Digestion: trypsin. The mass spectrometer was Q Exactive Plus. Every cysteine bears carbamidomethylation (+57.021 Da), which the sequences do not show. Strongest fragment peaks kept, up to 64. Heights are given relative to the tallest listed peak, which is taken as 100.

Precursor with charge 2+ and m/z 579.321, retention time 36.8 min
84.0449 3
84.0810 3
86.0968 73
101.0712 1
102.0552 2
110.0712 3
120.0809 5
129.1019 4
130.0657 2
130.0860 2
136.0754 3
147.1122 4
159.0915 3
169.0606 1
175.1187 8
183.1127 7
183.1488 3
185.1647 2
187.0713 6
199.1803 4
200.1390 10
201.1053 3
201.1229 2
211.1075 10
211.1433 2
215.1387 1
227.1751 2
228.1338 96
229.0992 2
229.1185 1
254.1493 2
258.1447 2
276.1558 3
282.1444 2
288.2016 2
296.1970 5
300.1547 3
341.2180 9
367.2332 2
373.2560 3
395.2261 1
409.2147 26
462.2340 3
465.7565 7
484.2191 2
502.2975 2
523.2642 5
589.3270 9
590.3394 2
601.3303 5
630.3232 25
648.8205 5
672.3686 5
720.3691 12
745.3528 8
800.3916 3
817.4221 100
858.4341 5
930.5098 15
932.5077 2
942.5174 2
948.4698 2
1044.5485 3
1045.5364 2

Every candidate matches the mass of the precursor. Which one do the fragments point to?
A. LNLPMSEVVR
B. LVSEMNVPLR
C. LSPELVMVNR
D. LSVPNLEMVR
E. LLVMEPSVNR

Selected: A, LNLPMSEVVR. Compare the matched b and y ions: 12 for A, 4 for B, 3 for C, 4 for D and 3 for E.

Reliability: almost certain, 99%
Annotated peaks:
ion	m/z
immonium E-18	84.0449
immonium L/I	86.0968
immonium E	102.0552
y1	175.1187
internal LP-28	183.1488
a2	200.1390
internal PM-28	201.1053
internal EV-28	201.1229
b2-17	211.1075
internal LP	211.1433
b2	228.1338
internal PM	229.0992
internal EV	229.1185
b3	341.2180
y3	373.2560
y7^2	409.2147
y8^2	465.7565
y4	502.2975
y5	589.3270
y6	720.3691
y7-17	800.3916
y7	817.4221
y8	930.5098
y9	1044.5485
Another precursor seems to contribute: EGLLDPAWEK (2+), giving y1 147.1122, b2 187.0713, y2 276.1558, b3 300.1547, y3 462.2340, y5 630.3232, y6 745.3528, y7 858.4341